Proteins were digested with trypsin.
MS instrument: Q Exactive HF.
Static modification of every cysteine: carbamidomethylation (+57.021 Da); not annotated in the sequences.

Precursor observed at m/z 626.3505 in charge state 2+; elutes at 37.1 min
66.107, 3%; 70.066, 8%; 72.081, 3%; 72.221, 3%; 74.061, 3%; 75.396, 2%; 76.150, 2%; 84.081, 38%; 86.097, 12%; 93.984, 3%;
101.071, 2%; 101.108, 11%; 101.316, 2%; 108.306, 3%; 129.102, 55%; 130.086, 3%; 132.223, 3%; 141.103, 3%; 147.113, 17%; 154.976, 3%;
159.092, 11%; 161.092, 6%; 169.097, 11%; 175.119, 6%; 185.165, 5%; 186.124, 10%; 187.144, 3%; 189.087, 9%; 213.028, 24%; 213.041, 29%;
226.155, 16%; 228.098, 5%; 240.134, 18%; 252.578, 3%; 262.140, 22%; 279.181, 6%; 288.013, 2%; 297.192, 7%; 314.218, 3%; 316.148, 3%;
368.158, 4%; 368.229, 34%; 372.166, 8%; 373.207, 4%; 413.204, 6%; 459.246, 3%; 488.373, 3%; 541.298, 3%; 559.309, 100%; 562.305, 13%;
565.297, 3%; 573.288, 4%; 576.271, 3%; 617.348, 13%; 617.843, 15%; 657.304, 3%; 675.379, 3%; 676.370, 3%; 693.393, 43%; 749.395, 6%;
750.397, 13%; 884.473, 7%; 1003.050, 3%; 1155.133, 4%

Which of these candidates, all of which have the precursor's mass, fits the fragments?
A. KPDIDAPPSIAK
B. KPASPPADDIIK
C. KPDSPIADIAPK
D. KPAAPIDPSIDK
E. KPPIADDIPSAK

The answer is D.

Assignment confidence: 99%
Assigned peaks: 147.113 y(1) +K, 262.140 y(2) +D, 559.309 y(5) +PSI, 884.473 y(8) +PID, 562.305 y(11)^2+ +PAA, 226.155 b(2) +KP, 297.192 b(3) +A, 368.229 b(4) +A, 693.393 b(7) +PID, 129.102 y(1)-H2O, 130.086 y(1)-NH3, 541.298 y(5)-H2O, 657.304 y(6)-NH3, 279.181 b(3)-H2O, 675.379 b(7)-H2O, 676.370 b(7)-NH3, 101.108 a(1), 617.348 prec-H2O^2+, 617.843 prec-NH3^2+, 141.103 PA-CO internal, 169.097 PA internal, 240.134 PAA internal, 316.148 SID internal, 413.204 IDPS internal, 565.297 PAAPID internal, 70.066 imm P, 84.081 imm K-NH3, 86.097 imm L/I